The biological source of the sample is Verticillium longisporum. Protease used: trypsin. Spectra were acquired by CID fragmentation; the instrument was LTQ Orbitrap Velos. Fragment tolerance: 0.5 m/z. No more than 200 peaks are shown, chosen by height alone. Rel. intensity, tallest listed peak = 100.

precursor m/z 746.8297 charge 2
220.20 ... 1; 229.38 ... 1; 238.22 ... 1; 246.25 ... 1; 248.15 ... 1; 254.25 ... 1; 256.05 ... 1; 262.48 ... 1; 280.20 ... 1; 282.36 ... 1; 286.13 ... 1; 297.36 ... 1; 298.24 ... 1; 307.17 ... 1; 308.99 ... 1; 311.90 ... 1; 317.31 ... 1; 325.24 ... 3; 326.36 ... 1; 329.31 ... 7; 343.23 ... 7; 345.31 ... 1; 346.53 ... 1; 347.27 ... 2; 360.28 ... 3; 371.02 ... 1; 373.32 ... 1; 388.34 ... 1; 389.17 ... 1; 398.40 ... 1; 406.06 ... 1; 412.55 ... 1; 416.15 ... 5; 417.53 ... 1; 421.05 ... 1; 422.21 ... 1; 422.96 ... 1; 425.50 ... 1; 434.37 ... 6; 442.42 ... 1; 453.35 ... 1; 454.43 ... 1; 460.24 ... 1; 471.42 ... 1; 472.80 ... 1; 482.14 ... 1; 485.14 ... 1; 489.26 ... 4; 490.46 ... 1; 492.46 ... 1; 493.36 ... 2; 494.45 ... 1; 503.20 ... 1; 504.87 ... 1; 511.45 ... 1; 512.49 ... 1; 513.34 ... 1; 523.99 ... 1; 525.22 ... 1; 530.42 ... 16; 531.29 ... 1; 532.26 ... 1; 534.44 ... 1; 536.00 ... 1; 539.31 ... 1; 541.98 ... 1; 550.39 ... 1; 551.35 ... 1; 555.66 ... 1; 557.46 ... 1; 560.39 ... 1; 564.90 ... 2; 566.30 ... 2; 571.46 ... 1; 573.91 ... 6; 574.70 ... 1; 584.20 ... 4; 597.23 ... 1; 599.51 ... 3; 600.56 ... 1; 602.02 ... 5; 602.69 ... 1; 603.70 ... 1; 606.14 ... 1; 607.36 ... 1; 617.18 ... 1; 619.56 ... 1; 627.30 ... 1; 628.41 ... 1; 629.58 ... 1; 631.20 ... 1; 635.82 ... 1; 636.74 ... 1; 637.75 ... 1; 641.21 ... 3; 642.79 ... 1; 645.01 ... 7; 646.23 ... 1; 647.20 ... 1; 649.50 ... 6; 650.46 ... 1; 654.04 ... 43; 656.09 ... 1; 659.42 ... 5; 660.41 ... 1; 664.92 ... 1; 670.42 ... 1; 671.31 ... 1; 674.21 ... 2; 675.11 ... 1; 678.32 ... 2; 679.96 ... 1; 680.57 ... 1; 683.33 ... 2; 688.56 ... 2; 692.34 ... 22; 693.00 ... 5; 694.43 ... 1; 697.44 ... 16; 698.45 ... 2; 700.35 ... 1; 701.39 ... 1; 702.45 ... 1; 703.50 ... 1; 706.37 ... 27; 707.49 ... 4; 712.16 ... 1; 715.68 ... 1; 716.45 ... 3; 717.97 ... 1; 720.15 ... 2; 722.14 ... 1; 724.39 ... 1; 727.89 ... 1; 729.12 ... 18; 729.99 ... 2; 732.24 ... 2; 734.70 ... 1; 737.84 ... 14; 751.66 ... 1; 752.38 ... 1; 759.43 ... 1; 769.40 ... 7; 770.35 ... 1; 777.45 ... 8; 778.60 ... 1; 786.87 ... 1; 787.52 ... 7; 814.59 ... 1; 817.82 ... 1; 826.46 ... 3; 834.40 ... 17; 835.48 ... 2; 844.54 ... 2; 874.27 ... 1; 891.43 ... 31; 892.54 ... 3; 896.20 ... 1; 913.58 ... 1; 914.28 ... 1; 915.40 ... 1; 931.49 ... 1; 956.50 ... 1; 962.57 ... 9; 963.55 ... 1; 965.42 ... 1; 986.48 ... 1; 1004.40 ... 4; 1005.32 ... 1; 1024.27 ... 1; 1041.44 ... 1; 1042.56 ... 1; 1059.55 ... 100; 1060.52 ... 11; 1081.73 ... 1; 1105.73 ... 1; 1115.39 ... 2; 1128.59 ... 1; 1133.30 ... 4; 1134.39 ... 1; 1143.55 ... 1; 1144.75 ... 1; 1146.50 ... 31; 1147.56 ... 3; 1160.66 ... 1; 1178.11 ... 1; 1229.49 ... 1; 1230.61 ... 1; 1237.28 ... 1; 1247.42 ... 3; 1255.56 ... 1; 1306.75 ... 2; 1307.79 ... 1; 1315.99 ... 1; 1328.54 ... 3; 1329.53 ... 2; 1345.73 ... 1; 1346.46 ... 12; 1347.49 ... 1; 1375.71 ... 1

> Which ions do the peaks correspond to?
ion	m/z
y(3)+ +NVK	360.28
y(4)+ +E	489.26
y(5)+ +C[+57.0215]	649.50
y(6)+ +G	706.37
y(7)+ +A	777.45
y(8)+ +G	834.40
y(9)+ +G	891.43
y(10)+ +A	962.57
y(11)+ +P	1059.55
y(11)++	530.42
y(12)+ +S	1146.50
y(12)++	573.91
y(13)+ +C[+57.0215]	1306.75
y(13)++	654.04
y(14)++ +S	697.44
b(4)+	434.37
b(7)+ +PAG	659.42
b(8)+ +G	716.45
b(9)+ +A	787.52
b(10)+ +G	844.54
b(11)+ +C[+57.0215]	1004.40
b(12)+ +E	1133.30
b(13)+ +N	1247.42
b(14)+ +V	1346.46
y(3)-NH3+	343.23
b(3)-H2O+	329.31
b(4)-H2O+	416.15
b(6)-H2O+	584.20
b(7)-H2O+	641.21
b(9)-H2O+	769.40
b(10)-H2O+	826.46
b(14)-H2O+	1328.54
precursor-H2O++	737.84
y(4)+ 13C	490.46
y(5)+ 13C	650.46
b(7)+ 13C	660.41
y(6)+ 13C	707.49
b(9)-H2O+ 13C	770.35
y(7)+ 13C	778.60
y(8)+ 13C	835.48
y(9)+ 13C	892.54
y(10)+ 13C	963.55
b(11)+ 13C	1005.32
y(11)+ 13C	1060.52
b(12)+ 13C	1134.39
y(12)+ 13C	1147.56
y(13)+ 13C	1307.79
b(14)-H2O+ 13C	1329.53
b(14)+ 13C	1347.49

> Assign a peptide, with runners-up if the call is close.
{"VSC[+57.0215]SPAGGAGC[+57.0215]ENVK": 0.99}